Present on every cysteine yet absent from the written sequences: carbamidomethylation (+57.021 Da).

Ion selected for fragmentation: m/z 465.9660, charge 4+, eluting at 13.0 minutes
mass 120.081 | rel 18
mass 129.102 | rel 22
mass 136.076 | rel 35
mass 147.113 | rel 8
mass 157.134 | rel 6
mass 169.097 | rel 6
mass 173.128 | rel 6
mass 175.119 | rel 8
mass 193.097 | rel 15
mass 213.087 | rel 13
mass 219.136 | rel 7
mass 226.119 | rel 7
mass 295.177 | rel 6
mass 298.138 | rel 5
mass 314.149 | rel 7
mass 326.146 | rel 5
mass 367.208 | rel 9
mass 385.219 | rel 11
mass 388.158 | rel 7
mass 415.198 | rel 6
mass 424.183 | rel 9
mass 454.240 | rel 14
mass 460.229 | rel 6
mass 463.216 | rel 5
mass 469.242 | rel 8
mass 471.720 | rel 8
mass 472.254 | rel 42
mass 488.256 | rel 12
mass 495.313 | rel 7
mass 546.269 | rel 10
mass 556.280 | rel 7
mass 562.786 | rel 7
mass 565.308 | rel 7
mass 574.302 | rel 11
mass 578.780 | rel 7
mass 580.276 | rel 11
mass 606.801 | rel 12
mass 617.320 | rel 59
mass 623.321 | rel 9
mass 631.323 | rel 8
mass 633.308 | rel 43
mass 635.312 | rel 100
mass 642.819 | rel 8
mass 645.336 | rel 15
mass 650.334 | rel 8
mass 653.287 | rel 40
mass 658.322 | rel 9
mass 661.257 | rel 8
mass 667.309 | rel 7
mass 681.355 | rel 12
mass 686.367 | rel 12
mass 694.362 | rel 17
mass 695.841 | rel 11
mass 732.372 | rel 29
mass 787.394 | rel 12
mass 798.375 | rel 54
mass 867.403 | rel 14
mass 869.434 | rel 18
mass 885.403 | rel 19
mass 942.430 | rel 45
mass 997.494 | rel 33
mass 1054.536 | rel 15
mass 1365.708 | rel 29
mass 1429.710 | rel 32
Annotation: y1 147.113 | y3 385.219 | y4 472.254 | y5 635.312 | y6 798.375 | y7 885.403 | y8 942.430 | y8++ 471.720 | y1-H2O 129.102 | y3-H2O 367.208 | y4-H2O 454.240 | y7-H2O 867.403 | b6-H2O 653.287 | int SHT 326.146 | int YSH 388.158 | F immonium 120.081 | Y immonium 136.076
Match: ESDKPNFTGSYYSHTK
Probability correct: 0.90
Modifications: none; Monoisotopic mass: 1859.8326 Da; Matched intensity: 43%; Backbone bonds with an ion: 7 of 15; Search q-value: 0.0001; Neutral mass: 1859.835 Da

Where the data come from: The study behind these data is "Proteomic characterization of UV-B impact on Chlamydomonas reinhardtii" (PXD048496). The sample originates from Chlamydomonas reinhardtii. Sample details: material: cells, membrane-enriched pellet; treatment: control (UV-B blocked); time: 16 h; medium: High Salt Medium. Peptides were generated by digestion with trypsin. The instrument was Q Exactive HF.